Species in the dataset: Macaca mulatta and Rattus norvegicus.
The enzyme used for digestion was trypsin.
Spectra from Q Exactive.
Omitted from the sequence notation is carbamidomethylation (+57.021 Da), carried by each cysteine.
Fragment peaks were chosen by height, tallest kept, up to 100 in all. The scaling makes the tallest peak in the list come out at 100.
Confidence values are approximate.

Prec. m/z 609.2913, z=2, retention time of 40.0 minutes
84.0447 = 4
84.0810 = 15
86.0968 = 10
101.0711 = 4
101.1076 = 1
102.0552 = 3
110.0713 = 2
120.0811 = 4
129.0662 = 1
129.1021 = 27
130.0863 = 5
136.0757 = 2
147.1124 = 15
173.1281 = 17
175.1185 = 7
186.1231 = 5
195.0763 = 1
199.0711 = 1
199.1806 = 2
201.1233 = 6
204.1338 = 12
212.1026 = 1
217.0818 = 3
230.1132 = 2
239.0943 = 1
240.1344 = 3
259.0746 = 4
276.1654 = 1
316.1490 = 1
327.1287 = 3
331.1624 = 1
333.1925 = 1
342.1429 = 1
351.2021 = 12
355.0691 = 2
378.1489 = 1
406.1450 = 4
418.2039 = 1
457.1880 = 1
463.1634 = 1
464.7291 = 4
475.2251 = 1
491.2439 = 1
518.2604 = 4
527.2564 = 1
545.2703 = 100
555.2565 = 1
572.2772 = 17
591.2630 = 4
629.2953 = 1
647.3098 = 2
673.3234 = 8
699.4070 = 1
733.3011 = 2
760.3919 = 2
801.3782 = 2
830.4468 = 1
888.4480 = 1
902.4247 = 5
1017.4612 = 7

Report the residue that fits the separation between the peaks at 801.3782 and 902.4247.
They sit 101.0465 apart, and that matches threonine (T) (residue mass 101.0477).

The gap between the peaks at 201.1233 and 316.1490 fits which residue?
The residue mass of aspartate (D) is 115.0269, which matches the gap of 115.0257.

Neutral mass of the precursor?
First m/z − 1.00728, then × 2: 1216.568 Da.

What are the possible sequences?
1. SIDTQTPGGADR (0.99)

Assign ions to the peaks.
84.0447 [imm Q-NH3] | 86.0968 [imm L/I] | 101.0711 [imm Q] | 173.1281 [a2+] | 175.1185 [y1+] | 201.1233 [b2+] | 212.1026 [int(PGG)] | 316.1490 [b3+] | 331.1624 [int(TQT)] | 418.2039 [y4+] | 475.2251 [y5+] | 555.2565 [y6-NH3+] | 572.2772 [y6+] | 673.3234 [y7+] | 801.3782 [y8+] | 902.4247 [y9+] | 1017.4612 [y10+]

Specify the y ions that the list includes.
y1, y4, y5, y6, y7, y8, y9 and y10.

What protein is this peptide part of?
Family with sequence similarity 117 member B (FAM117B, F7H8Y5, Macaca mulatta), residues 389 to 400 (shared; other genes: 1).

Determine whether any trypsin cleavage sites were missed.
No.